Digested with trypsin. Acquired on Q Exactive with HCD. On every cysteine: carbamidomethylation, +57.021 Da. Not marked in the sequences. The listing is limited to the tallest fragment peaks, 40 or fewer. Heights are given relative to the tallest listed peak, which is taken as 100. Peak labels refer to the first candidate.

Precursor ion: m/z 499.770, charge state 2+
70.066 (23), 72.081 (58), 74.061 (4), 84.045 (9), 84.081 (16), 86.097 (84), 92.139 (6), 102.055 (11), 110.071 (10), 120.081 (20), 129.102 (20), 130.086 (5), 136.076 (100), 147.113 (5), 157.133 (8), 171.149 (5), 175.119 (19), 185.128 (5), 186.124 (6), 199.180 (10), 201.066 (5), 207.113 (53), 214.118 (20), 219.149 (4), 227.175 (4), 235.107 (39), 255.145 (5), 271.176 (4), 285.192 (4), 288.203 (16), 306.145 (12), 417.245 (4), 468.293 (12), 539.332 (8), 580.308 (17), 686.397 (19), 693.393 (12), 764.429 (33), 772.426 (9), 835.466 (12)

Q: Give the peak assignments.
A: 175.119 = y(1); 288.203 = y(2); 417.245 = y(3); 580.308 = y(4); 693.393 = y(5); 764.429 = y(6); 835.466 = y(7); 235.107 = b(2); 306.145 = b(3); 271.176 = y(2)-NH3; 207.113 = a(2); 157.133 = AL-CO internal; 185.128 = AL internal; 84.045 = Imm-E-H2O; 86.097 = Imm-L/I; 102.055 = Imm-E; 136.076 = Imm-Y

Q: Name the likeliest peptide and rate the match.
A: {"YAALYELR": 0.99}

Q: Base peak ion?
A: Identity of m/z 136.076: Imm-Y - the immonium ion of tyrosine.

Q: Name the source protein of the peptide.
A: Uncharacterized protein (ROSINTL182_08802, C7GFU5), residues 274 to 281; number of other genes with the same peptide: 1.